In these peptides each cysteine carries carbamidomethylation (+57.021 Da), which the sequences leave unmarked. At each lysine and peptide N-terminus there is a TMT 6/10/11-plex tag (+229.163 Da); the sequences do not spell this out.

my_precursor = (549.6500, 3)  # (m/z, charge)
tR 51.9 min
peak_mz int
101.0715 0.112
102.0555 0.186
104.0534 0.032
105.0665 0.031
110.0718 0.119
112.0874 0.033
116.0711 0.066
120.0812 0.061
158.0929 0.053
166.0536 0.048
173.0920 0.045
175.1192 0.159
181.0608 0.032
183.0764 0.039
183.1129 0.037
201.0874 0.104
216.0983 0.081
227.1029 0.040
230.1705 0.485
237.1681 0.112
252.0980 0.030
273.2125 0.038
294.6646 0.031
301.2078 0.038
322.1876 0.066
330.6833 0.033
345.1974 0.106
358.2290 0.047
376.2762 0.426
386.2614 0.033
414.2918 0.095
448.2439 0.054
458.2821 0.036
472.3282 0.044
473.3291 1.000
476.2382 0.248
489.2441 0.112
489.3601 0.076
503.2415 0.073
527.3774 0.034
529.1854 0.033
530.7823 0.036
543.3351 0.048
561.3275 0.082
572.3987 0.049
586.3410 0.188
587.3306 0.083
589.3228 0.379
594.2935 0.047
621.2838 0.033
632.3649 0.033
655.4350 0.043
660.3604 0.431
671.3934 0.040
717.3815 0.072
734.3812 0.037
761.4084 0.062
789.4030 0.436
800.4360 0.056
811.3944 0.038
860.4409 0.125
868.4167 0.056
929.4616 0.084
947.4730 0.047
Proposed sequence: DMIAEASQVPK
Reliability: probable, 90%
Modified residues: only the fixed ones
Elemental formula: C66[13C]8H125N15[15N]2O22S
Calculated mass: 1645.9115 Da
Error: +10.1 ppm
Cleavages seen: 10 of 10
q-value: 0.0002
Protein: Large ribosomal subunit protein mL62 (Mrpl58, Q8R035)
Protein positions: 156-166
Measured neutral mass: 1645.928 Da
Identified fragments: immonium Q 101.0715; immonium E 102.0555; immonium M 104.0534; AE-CO internal 173.0920; AE-H2O internal 183.0764; AE internal 201.0874; SQ internal 216.0983; cleaved tag 230.1705; y2++ 237.1681; b1 345.1974; y1 376.2762; a2 448.2439; y2 473.3291; b2 476.2382; a3 561.3275; y3 572.3987; b3 589.3228; a4 632.3649; b4 660.3604; a5 761.4084; b5 789.4030; b6 860.4409; b7-H2O 929.4616; b7 947.4730
Probable second peptide in the scan: LAEQELIETSER, 3+, precursor 549.63. Ions: y1 175.1192; b2 414.2918; b3 543.3351; y5 621.2838; b4 671.3934; b5 800.4360

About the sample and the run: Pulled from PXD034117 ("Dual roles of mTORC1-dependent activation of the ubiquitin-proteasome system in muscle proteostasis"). Sample origin: Mus musculus. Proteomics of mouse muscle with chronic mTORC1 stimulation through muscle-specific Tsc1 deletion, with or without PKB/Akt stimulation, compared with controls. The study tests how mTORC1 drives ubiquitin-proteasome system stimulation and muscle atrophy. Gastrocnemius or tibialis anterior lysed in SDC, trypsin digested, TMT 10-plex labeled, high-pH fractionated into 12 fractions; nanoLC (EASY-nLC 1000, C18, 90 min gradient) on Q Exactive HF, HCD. Sample conditions: material: skeletal muscle. The protein sample was treated with trypsin for digestion. The peptides were measured on Q Exactive HF.